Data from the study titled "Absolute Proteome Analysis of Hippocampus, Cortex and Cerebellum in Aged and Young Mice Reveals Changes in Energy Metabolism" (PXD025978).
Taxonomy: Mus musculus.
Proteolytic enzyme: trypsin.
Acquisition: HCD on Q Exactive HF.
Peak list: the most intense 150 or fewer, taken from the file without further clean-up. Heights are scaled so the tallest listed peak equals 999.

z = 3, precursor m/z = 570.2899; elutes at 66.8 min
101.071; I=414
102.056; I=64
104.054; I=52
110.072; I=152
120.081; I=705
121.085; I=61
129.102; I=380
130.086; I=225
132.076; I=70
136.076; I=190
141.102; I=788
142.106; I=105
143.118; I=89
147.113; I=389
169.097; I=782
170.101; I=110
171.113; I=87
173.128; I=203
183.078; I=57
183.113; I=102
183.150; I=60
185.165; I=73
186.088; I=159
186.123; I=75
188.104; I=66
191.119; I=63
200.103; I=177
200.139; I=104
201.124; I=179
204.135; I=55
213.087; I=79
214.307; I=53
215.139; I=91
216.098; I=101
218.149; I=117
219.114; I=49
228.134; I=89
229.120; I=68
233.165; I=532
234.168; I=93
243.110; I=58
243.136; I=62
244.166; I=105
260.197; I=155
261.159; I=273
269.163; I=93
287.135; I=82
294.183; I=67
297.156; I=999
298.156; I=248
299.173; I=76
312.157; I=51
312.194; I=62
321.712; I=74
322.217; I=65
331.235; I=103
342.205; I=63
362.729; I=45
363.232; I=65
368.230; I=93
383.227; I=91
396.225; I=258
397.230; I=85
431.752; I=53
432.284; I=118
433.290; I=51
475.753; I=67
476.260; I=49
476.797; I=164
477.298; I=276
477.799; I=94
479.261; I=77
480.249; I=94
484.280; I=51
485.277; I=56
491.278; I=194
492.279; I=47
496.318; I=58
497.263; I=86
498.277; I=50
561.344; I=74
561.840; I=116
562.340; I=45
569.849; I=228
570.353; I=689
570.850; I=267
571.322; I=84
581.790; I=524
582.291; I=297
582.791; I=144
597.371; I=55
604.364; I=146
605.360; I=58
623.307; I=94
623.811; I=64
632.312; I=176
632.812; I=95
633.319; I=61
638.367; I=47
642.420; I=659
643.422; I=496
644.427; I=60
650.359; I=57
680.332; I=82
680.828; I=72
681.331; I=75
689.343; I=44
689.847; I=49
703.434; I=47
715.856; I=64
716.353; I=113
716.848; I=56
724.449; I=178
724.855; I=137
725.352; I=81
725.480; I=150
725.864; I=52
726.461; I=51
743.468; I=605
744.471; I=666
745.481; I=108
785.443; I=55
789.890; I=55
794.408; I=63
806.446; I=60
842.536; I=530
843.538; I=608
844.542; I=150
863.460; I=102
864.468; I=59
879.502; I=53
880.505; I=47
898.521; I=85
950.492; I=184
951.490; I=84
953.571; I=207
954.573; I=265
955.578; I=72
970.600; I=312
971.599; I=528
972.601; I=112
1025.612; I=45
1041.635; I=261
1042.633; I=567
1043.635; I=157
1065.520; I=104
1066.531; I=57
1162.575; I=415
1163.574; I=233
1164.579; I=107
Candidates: {"IFANTPDSGCVLGMRK": "99%"}
Mods: none; Precursor error: +2.5 ppm; Matched intensity: 27%; Backbone bonds with an ion: 12 of 15; Source protein: ATP-dependent 6-phosphofructokinase, muscle type (Pfkm, P47857); Organism: Mus musculus; Precursor neutral mass: 1707.848 Da
Annotation:
- y1, 147.113
- y4, 491.278
- y5, 604.364
- y6, 703.434
- y7, 806.446
- y8, 863.460
- y9, 950.492
- y9^2, 475.753
- y10, 1065.520
- y11, 1162.575
- y11^2, 581.790
- y12^2, 632.312
- y13^2, 689.343
- y14^2, 724.855
- b2, 261.159
- y1-H2O, 129.102
- y1-NH3, 130.086
- y12-H2O^2, 623.307
- y13-H2O^2, 680.332
- y14-H2O^2, 715.856
- a2, 233.165
- ANT internal, 287.135
- imm. M, 104.054
- imm. F, 120.081
- imm. F+i, 121.085
- a2+i, 234.168
- y4+i, 492.279
- y11^2+i, 582.291
- y11^2+2i, 582.791
- y12-H2O^2+i, 623.811
- y12^2+i, 632.812
- y12^2+2i, 633.319
- y13-H2O^2+i, 680.828
- y13-H2O^2+2i, 681.331
- y13^2+i, 689.847
- y14^2+i, 725.352
- y8+i, 864.468
- y9+i, 951.490
- y10+i, 1066.531
- y11+i, 1163.574
- y11+2i, 1164.579